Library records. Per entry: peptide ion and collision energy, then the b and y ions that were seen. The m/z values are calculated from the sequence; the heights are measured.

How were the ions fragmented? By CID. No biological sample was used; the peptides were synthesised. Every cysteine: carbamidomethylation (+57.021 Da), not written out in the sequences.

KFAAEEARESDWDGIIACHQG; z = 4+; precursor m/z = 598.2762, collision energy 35
171.082 3 = y3++
204.098 17 = y2
251.097 11 = y4++
274.147 4 = b5++
276.171 3 = b2
286.616 55 = y5++
301.828 9 = b8+++
341.157 46 = y3
343.158 235 = y6++
347.208 13 = b3
373.852 11 = b10+++
374.187 11 = b7++
412.195 17 = b11+++
418.245 8 = b4
428.211 24 = y8++
452.238 48 = b8++
474.221 19 = b12+++
485.724 49 = y9++
501.187 226 = y4
512.564 32 = b13+++
516.759 26 = b9++
531.571 68 = b14+++
547.287 47 = b5
560.275 239 = b10++
569.265 282 = b15+++
572.225 431 = y5
572.258 431 = y15+++
606.960 153 = b16+++
615.272 14 = y16+++
617.789 24 = b11++
636.277 12 = y11++
658.287 12 = y17+++
676.330 16 = b6
683.983 27 = b18+++
685.309 366 = y6
705.645 22 = y19+++
710.828 50 = b12++
729.669 51 = b19+++
744.315 41 = y13++
747.367 28 = b7
754.668 71 = y20+++
768.342 75 = b13++
772.355 40 = b20+++
796.852 742 = b14++
798.393 122 = y7
822.365 27 = y14++
853.394 999 = b15++
855.414 28 = y8
903.468 2 = b8
909.936 141 = b16++
922.405 5 = y16++
945.455 22 = b17++
970.441 10 = y9
986.926 8 = y17++
1025.470 4 = b18++
1032.511 7 = b9
1119.543 1 = b10
1234.570 2 = b11

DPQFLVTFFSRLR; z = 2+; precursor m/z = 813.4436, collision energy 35
288.203 1 = y2
341.146 1 = b3
413.240 1 = y6++
444.304 1 = y3
463.764 1 = y7++
488.214 2 = b4
513.298 1 = y8++
531.336 1 = y4
569.840 1 = y9++
601.298 4 = b5
643.374 2 = y10++
669.846 1 = b11++
678.405 11 = y5
700.366 5 = b6
707.404 15 = y11++
726.388 3 = b12++
755.930 999 = y12++
801.414 2 = b7
825.473 2 = y6
926.521 3 = y7
948.483 1 = b8
1025.589 3 = y8
1095.551 1 = b9
1138.673 2 = y9
1182.583 1 = b10
1285.742 1 = y10
1338.684 2 = b11
1413.800 1 = y11
1451.768 5 = b12

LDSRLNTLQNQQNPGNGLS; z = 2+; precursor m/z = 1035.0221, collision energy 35
472.251 36 = b4
521.288 7 = b9++
544.273 114 = y6
578.309 9 = b10++
585.336 44 = b5
642.339 17 = b11++
658.315 35 = y7
699.378 100 = b6
706.368 15 = b12++
763.390 77 = b13++
786.374 22 = y8
800.426 96 = b7
811.916 35 = b14++
840.427 79 = b15++
877.451 12 = y16++
897.448 278 = b16++
913.510 322 = b8
914.433 54 = y9
920.967 50 = y17++
925.959 28 = b17++
978.480 41 = y18++
1041.569 101 = b9
1155.612 128 = b10
1156.534 43 = y11
1269.618 17 = y12
1283.670 156 = b11
1370.666 13 = y13
1411.729 326 = b12
1484.709 18 = y14
1525.772 999 = b13
1597.793 9 = y15
1622.824 5 = b14
1679.846 58 = b15
1753.894 2 = y16
1793.889 2 = b16

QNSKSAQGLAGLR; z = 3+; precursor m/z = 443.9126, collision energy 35
173.116 4 = y3++
175.119 27 = y1
208.634 53 = y4++
243.109 32 = b2
265.176 64 = y5++
273.138 3 = b5++
288.203 40 = y2
293.687 48 = y6++
308.656 13 = b6++
330.141 9 = b3
345.224 558 = y3
357.716 55 = y7++
372.685 38 = b7++
401.196 30 = b8++
416.262 999 = y4
436.751 7 = y9++
457.738 70 = b9++
493.257 66 = b10++
500.799 33 = y10++
521.767 10 = b11++
529.346 111 = y5
544.315 331 = y11++
578.309 12 = b12++
586.367 479 = y6
601.336 99 = y12++
616.305 90 = b6
714.426 29 = y7
744.363 9 = b7
785.463 118 = y8
801.385 4 = b8
872.495 6 = y9
914.469 1 = b9
985.506 1 = b10

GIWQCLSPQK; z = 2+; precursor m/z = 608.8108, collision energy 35
171.113 1 = b2
275.171 20 = y2
286.674 1 = y5++
357.192 49 = b3
372.224 658 = y3
430.718 9 = y7++
459.256 999 = y4
485.251 39 = b4
523.758 990 = y8++
572.340 109 = y5
580.300 42 = y9++
645.281 62 = b5
732.371 226 = y6
758.365 636 = b6
845.397 579 = b7
860.429 200 = y7
942.450 14 = b8
1046.509 87 = y8
1070.509 110 = b9

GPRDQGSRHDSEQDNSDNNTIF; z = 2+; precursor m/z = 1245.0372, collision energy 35
426.210 105 = b4
554.268 86 = b5
611.290 11 = b6
698.322 9 = b7
723.331 6 = y6
725.825 12 = b13++
783.338 275 = b14++
810.363 4 = y7
840.359 31 = b15++
854.423 45 = b8
883.875 17 = b16++
924.406 75 = y8
941.389 999 = b17++
968.407 5 = y17++
991.482 32 = b9
998.410 46 = b18++
1032.436 3 = y18++
1039.433 9 = y9
1055.432 11 = b19++
1106.509 278 = b10
1167.491 54 = y10
1168.000 54 = y20++
1216.526 5 = y21++
1322.583 27 = b12
1383.566 54 = y12
1565.669 130 = b14
1635.652 28 = y14
1935.806 17 = y17

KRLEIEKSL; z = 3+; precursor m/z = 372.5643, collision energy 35
132.102 184 = y1
174.118 20 = y3++
199.647 9 = b3++
219.134 328 = y2
238.639 9 = y4++
285.203 24 = b2
320.711 76 = b5++
385.232 34 = b6++
398.287 23 = b3
416.245 122 = y7++
449.279 736 = b7++
476.271 967 = y4
494.295 999 = y8++
527.330 59 = b4
589.356 546 = y5
640.414 33 = b5
718.398 44 = y6
769.457 191 = b6
831.482 18 = y7
897.552 1 = b7

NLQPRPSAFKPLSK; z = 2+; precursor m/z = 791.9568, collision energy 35
228.134 3 = b2
234.145 33 = y2
347.229 6 = y3
356.193 36 = b3
397.219 13 = b7++
439.261 7 = y8++
444.282 389 = y4
453.246 5 = b4
506.272 9 = b9++
565.838 19 = y10++
570.320 27 = b10++
572.377 61 = y5
609.347 50 = b5
614.364 68 = y11++
618.846 91 = b11++
675.388 48 = b12++
678.393 77 = y12++
706.399 31 = b6
718.904 76 = b13++
719.445 76 = y6
793.432 2 = b7
864.469 49 = b8
974.567 70 = y9
1011.537 182 = b9
1139.632 999 = b10
1227.721 127 = y11
1236.685 7 = b11
1349.769 56 = b12
1355.779 12 = y12
1436.801 2 = b13

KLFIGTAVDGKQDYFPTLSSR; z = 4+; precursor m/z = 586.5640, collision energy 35
175.095 11 = y3++
175.119 11 = y1
195.131 1 = b3++
242.186 6 = b2
251.673 3 = b4++
262.151 10 = y2
280.184 2 = b5++
282.161 3 = y5++
330.687 326 = y6++
330.708 326 = b6++
349.183 54 = y3
366.226 9 = b7++
377.557 5 = b11+++
389.255 13 = b3
404.222 47 = y7++
415.760 23 = b8++
420.243 5 = b12+++
458.586 14 = b13+++
462.267 60 = y4
473.274 30 = b9++
502.339 27 = b4
505.248 15 = y13+++
512.940 87 = b14+++
538.270 32 = y14+++
543.267 26 = y9++
559.360 36 = b5
561.949 236 = y15+++
561.963 236 = b15+++
563.315 84 = y5
565.832 49 = b11++
594.314 18 = b16+++
595.632 9 = y16+++
607.296 12 = y10++
627.996 43 = b17+++
629.861 9 = b12++
652.334 16 = y18+++
660.367 379 = y6
660.408 379 = b6
665.691 21 = b18+++
671.344 33 = y11++
687.375 118 = b13++
701.357 16 = y19+++
723.712 13 = b20+++
731.445 50 = b7
757.368 46 = y13++
768.906 999 = b14++
806.902 20 = y14++
807.436 19 = y7
830.513 34 = b8
842.420 835 = y15++
842.441 835 = b15++
921.455 2 = y17++
941.491 14 = b17++
945.540 27 = b9
970.499 5 = y8
977.997 2 = y18++
1002.562 3 = b10
1041.549 2 = b19++
1085.526 1 = y9
1130.657 1 = b11
1258.715 1 = b12
1341.680 1 = y11
1373.742 1 = b13